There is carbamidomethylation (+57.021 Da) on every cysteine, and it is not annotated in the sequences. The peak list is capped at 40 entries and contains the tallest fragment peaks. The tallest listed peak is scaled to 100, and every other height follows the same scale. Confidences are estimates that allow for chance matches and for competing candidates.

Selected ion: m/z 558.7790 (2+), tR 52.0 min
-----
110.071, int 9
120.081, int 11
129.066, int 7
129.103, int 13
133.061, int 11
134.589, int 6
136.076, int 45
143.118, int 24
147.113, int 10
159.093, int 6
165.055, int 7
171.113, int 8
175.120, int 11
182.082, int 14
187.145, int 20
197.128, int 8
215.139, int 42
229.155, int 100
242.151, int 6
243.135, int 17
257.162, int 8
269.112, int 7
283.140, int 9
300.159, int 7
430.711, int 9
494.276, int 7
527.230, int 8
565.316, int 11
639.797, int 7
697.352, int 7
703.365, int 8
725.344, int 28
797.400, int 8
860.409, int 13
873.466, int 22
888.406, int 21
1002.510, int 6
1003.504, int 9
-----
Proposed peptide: GLVSHACYPL 0.99
Modifications: only the fixed ones
Formula: C50H77N13O14S
Theoretical neutral mass: 1115.5434 Da
Precursor mass error: +0.1 ppm
Explained intensity: 48%
Protein: Tubulointerstitial nephritis antigen (TINAG, Q9UJW2)
Precursor neutral mass: 1115.543 Da
Specificity: one end was not made by the enzyme
Stretches of unproven order: G1-L2, V3-H5, P9-L10
Peaks accounted for: 229.155 = y2, 136.076 = immonium Y, 725.344 = b7, 143.118 = a2, 888.406 = b8, 860.409 = a8, 565.316 = b6, 110.071 = immonium H, 171.113 = b2, 494.276 = b5, 697.352 = a7

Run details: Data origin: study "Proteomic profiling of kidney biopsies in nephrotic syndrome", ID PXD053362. organism=Homo sapiens. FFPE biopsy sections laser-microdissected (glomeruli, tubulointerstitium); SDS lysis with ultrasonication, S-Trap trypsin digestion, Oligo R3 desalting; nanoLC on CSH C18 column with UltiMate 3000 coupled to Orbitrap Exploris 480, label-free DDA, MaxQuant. Recorded for this sample: material: laser-microdissected kidney biopsy tissue (FFPE); clinical group: idiopathic nephrotic syndrome. Proteins were proteolysed with trypsin. Instrument used: Orbitrap Exploris 480. Fragmentation used: HCD.